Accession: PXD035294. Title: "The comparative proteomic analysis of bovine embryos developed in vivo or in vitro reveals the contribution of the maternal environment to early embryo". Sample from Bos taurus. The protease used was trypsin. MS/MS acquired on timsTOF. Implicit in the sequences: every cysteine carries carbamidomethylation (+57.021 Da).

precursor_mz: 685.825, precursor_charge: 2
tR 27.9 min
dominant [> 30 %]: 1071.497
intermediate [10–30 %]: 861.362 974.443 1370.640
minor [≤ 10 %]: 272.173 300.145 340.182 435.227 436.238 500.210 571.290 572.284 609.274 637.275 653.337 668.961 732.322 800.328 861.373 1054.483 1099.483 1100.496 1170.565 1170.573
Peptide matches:
  AEVPIECHYPR: near certain, 99%
Mods: only the fixed ones | Matched intensity: 88% | Backbone bonds with an ion: 8 of 10 | Taxon: Bos taurus | Observed mass: 1369.635 Da
Interpreted peaks: 272.173: y2, 340.182: int(PIE), 435.227: y3, 500.210: int(PIEC), 572.284: y4, 637.275: int(PIECH), 732.322: y5, 861.362: y6, 974.443: y7, 1054.483: y8-NH3, 1071.497: y8, 1099.483: b9, 1100.496: b9 isotope, 1170.573: y9, 1370.640: p